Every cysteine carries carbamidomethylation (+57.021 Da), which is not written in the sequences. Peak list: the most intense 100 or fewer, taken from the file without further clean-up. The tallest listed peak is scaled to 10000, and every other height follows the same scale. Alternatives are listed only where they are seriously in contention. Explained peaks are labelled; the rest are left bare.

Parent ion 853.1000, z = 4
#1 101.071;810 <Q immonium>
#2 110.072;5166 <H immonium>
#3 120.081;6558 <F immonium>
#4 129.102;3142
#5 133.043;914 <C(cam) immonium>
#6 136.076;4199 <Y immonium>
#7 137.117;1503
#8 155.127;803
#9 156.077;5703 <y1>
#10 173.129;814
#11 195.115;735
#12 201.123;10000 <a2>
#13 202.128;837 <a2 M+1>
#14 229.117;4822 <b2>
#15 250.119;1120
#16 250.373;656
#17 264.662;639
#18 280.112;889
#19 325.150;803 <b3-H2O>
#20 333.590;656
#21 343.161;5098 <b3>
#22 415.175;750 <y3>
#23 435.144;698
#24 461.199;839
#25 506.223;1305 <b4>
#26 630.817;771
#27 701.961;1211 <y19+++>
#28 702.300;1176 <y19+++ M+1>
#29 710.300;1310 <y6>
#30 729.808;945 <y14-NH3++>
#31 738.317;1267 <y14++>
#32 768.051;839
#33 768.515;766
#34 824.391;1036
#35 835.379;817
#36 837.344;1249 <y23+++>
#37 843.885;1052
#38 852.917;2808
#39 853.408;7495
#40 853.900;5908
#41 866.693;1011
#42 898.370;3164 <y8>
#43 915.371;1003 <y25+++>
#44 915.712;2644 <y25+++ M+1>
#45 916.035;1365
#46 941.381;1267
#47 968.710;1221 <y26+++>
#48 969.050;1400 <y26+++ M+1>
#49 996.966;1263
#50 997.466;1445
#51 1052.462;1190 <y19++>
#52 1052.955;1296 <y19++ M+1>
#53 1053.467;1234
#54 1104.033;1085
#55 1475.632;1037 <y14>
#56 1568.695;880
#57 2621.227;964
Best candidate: DLNYCFSGM[Oxidation]SDHRYGDGGSTFQSTTGHCVH
Estimated confidence: 90%
Molecular formula: C141H201N43O51S3 | Monoisotopic mass: 3408.3619 Da | Precursor error: +2.6 ppm | Cleavages seen: 11 of 29 | From protein: Heterogeneous nuclear ribonucleoprotein H (HNRNPH1, P31943) | Position in protein: 263-292

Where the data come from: The sample was prepared from Homo sapiens. Experimental condition: material: formalin-fixed paraffin-embedded tumor tissue; clinical group: diffuse large B-cell lymphoma; mixed: patient tumor and super-SILAC cell line standard; extract: tryptic peptides, strong anion exchange fractionation. These are HCD spectra.